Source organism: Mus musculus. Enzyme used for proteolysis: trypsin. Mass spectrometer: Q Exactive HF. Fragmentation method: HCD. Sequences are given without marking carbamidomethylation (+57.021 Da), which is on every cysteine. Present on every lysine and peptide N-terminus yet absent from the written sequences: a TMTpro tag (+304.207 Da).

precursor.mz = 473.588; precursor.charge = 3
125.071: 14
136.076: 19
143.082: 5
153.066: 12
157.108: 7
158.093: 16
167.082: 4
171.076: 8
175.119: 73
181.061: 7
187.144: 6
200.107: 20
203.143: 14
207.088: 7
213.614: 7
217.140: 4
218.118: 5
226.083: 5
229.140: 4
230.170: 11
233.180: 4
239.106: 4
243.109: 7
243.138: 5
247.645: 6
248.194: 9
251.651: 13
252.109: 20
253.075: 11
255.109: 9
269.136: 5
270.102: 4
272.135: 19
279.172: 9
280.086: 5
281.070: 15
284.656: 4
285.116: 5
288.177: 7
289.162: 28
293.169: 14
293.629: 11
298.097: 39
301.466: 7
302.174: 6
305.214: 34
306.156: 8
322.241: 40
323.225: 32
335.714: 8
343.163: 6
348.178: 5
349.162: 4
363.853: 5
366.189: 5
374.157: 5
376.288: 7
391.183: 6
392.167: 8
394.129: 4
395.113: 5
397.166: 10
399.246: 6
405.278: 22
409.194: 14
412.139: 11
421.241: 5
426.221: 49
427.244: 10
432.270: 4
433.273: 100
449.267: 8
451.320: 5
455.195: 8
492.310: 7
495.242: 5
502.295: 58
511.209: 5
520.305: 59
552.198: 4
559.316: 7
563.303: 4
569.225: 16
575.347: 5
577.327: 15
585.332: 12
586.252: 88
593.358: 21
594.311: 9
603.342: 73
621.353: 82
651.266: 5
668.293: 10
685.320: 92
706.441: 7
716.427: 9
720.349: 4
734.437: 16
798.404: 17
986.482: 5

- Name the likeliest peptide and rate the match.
  QSTIVCHNR
P(correct): 99%
Could also be: n/a

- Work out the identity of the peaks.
  m/z 157.108: y1-H2O
m/z 158.093: y1-NH3
m/z 175.119: y1
m/z 213.614: y3++
m/z 252.109: int HN
m/z 270.102: int CH-CO
m/z 272.135: y2-NH3
m/z 285.116: y4-NH3++
m/z 289.162: y2
m/z 293.629: y4++
m/z 298.097: int CH
m/z 305.214: tag ion
m/z 343.163: y5++
m/z 397.166: int VCH
m/z 405.278: a1
m/z 409.194: y3-NH3
m/z 412.139: int CHN
m/z 426.221: y3
m/z 433.273: b1
m/z 492.310: a2
m/z 502.295: b2-H2O
m/z 511.209: int VCHN
m/z 520.305: b2
m/z 569.225: y4-NH3
m/z 586.252: y4
m/z 593.358: a3
m/z 603.342: b3-H2O
m/z 621.353: b3
m/z 668.293: y5-NH3
m/z 685.320: y5
m/z 706.441: a4
m/z 716.427: b4-H2O
m/z 734.437: b4
m/z 798.404: y6
m/z 986.482: y8

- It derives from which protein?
  DNA damage-binding protein 1 (Ddb1, Q3U1J4), residues 255 to 263.

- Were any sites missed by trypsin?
  Missed sites: 0.